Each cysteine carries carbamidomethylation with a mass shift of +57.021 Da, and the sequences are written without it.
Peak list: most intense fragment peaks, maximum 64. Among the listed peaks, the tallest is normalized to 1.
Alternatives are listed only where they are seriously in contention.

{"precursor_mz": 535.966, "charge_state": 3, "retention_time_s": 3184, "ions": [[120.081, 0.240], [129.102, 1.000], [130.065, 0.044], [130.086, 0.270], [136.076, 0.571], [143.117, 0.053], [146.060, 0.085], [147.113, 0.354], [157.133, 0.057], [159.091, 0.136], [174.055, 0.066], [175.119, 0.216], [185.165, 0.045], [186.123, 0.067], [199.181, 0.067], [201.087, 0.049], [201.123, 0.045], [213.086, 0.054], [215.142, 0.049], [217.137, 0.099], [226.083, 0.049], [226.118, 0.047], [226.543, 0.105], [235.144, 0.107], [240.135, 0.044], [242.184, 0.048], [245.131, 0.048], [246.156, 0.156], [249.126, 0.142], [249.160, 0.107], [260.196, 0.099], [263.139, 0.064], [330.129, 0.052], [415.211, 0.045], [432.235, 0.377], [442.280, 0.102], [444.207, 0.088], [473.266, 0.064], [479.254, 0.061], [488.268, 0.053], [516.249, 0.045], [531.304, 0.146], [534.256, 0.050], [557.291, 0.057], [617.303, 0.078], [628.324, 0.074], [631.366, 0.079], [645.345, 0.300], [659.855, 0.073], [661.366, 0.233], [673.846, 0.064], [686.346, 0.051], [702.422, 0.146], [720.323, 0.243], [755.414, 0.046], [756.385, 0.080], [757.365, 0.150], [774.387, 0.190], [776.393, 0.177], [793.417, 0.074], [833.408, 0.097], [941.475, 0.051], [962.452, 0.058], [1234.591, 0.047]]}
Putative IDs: {"YIRLDDKAEEILK": "99%"}
Monoisotopic mass: 1604.8774 Da
Matched intensity: 42%
Bond coverage: 6 of 12
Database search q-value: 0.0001
Protein match: Mg chelatase-related protein (Ferpe_0865, H9UBT6)
Position in protein: 441-453
Species: Fervidobacterium pennivorans
Interpreted peaks: 147.113 [y1], 260.196 [y2], 631.366 [y5], 473.266 [y8²⁺], 661.366 [b5], 776.393 [b6], 488.268 [b8²⁺], 617.303 [b10²⁺], 673.846 [b11²⁺], 129.102 [y1-H2O], 130.086 [y1-NH3], 242.184 [y2-H2O], 249.160 [a2], 330.129 [internal AEE], 444.207 [internal DKAE], 136.076 [Imm-Y]

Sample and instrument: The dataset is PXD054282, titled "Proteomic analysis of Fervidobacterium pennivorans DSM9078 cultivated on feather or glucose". The material is from Fervidobacterium pennivorans DSM 9078. Conditions of this sample: strain: DSM 9078; genome: CP003260. Proteins were digested with trypsin. Analysis was carried out on Orbitrap Exploris 480.